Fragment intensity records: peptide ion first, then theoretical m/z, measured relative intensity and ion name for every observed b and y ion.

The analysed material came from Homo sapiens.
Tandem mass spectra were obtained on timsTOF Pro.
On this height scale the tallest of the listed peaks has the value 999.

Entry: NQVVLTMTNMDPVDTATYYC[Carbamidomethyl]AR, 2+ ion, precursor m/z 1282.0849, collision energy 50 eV
554.3297  999 "b5"
342.1772  847 "b3"
569.2501  668 "y4"
655.3774  441 "b6"
887.4655  434 "b8"
1247.5759  434 "b11"
1431.6208  379 "y12"
1316.5940  372 "y11"
786.4178  351 "b7"
1001.5084  338 "b9"
441.2456  310 "b4"
833.3610  310 "y6"
732.3134  303 "y5"

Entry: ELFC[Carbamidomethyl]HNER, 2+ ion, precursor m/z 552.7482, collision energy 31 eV
975.4465  999 "y7"
555.2634  757 "y4"
243.1339  714 "b2"
862.3624  685 "y6"
715.2940  678 "y5"
687.2919  614 "b5"
418.2045  592 "y3"

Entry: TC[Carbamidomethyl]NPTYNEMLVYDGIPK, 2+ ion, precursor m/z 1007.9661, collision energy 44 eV
244.1656  999 "y2"
376.1285  461 "b3"
851.3352  387 "b7"
1164.5969  365 "y10"
904.5139  324 "y8"
529.2980  299 "y5"
414.2711  265 "y4"
791.4298  254 "y7"
1278.6399  251 "y11"
692.3614  232 "y6"
737.2923  214 "b6"

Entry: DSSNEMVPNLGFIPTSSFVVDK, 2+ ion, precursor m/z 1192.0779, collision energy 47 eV
763.2927  999 "b7"
361.2082  624 "y3"
781.4091  586 "y7"
664.2243  576 "b6"
1092.5935  576 "y10"
262.1397  565 "y2"
533.1838  527 "b5"
860.3455  516 "b8"
1087.4724  467 "b10"
974.3884  440 "b9"
1523.8104  434 "y14"
1296.6835  407 "y12"
1239.6620  402 "y11"
979.5095  342 "y9"
1620.8632  282 "y15"
1404.6464  277 "b13"
1409.7675  277 "y13"
1291.5624  103 "b12"

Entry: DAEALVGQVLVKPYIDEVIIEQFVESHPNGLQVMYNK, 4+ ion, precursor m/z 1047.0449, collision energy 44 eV
387.1510  999 "b4"
500.2351  698 "b5"
612.3533  579 "b12++"
1067.0253  432 "y18++"
881.9327  424 "y15++"
316.1139  385 "b3"
920.9882  353 "b17++"
996.5360  341 "b10"
555.2595  305 "y4"
1163.5878  301 "y10"
599.3035  281 "b6"
656.3250  258 "b7"
1123.5674  254 "y19++"
1173.1016  234 "y20++"
1223.6995  206 "b12"
1483.8156  182 "b14"
883.4520  143 "b9"